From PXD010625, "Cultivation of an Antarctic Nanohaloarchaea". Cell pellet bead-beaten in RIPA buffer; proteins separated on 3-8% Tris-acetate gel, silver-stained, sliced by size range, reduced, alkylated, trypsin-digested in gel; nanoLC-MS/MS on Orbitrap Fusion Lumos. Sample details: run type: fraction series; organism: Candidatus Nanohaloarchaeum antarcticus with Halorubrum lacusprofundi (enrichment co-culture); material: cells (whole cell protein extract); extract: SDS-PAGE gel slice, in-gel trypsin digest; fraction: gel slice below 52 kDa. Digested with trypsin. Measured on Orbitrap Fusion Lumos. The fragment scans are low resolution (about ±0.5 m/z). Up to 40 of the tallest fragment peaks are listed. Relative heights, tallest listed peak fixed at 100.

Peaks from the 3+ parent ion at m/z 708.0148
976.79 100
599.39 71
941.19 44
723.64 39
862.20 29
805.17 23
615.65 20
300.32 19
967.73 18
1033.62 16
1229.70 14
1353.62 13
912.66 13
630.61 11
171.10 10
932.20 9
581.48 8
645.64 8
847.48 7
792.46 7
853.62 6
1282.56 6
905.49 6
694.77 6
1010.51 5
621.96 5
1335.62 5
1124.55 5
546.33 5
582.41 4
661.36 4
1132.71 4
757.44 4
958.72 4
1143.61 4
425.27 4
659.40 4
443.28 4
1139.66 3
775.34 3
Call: AVAGTNYGEVGFELDPGNRR (90%)
Modifications: none; Formula: C91H140N28O31; Explained intensity: 70%; Cleavages seen: 9 of 19; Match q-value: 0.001; Precursor neutral mass: 2121.023 Da; Residues the ladder does not order: A1-V2, V10-D15, P16-R20
Ion assignments: 171.10 (b_2); 300.32 (y_5^2+); 599.39 (y_5); 630.61 (y_11^2+); 659.40 (b_7-H2O); 694.77 (y_12^2+); 723.64 (y_13^2+); 805.17 (y_14^2+); 862.20 (y_15^2+); 912.66 (y_16^2+); 932.20 (y_17-H2O^2+); 941.19 (y_17^2+); 967.73 (y_18-H2O^2+); 976.79 (y_18^2+); 1143.61 (y_10-NH3)